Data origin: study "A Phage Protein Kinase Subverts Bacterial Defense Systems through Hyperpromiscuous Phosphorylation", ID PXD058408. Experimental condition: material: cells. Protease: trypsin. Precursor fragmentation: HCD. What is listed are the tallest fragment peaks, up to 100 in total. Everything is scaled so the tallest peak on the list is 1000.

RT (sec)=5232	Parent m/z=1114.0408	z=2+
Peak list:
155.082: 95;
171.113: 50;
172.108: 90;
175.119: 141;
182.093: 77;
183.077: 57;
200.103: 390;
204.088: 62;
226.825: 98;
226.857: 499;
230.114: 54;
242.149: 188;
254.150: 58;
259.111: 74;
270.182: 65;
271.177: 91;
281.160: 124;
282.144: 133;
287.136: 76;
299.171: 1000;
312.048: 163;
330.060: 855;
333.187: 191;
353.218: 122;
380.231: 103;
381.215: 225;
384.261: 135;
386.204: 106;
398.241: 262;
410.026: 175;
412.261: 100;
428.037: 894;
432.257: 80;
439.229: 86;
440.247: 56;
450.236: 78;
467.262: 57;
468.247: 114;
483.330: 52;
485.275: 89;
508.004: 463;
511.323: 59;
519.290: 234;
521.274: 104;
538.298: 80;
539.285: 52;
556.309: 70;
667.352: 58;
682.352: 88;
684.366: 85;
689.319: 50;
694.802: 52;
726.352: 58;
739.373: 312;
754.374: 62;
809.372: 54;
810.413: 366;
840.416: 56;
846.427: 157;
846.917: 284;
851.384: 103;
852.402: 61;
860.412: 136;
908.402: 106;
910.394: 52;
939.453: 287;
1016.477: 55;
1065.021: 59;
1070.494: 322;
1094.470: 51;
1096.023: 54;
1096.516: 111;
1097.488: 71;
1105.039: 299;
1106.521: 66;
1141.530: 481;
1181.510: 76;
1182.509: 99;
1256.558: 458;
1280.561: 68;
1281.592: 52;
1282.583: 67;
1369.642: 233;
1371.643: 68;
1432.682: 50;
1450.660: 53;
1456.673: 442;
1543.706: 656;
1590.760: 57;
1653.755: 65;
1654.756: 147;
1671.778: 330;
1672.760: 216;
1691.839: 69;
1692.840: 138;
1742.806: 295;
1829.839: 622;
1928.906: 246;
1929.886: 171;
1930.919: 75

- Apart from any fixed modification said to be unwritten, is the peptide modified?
  The answer is no.

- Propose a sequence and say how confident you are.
  QAVVSAQSSLDAMEAGYSVGTR
Probability: 0.99

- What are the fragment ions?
  171.113	int. AV
172.108	a2
175.119	y1
182.093	b2-H2O
183.077	b2-NH3
200.103	b2
270.182	int. AVV
271.177	a3
281.160	b3-H2O
282.144	b3-NH3
287.136	int. SAQ
299.171	b3
333.187	y3
380.231	b4-H2O
381.215	b4-NH3
386.204	int. VSAQ
398.241	b4
432.257	y4
467.262	b5-H2O
468.247	b5-NH3
485.275	b5
519.290	y5
538.298	b6-H2O
539.285	b6-NH3
556.309	b6
682.352	y6
684.366	b7
739.373	y7
754.374	b8-NH3
810.413	y8
840.416	b9-H2O
939.453	y9
1070.494	y10
1105.039	p-H2O 2+
1141.530	y11
1256.558	y12
1369.642	y13
1456.673	y14
1543.706	y15
1653.755	y16-H2O
1671.778	y16
1742.806	y17
1829.839	y18
1928.906	y19

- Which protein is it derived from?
  Outer membrane protein TolC (tolC, P02930), residues 368 to 389.